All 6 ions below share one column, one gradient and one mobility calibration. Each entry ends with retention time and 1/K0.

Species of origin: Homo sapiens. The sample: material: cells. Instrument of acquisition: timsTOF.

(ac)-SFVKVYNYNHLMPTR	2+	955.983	51.2	1.190
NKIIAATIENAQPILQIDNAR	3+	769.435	60.7	0.937
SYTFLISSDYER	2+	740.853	55.7	1.040
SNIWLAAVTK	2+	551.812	55.4	0.878
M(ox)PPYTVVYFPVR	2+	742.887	63.8	0.986
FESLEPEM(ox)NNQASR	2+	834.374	23.4	1.069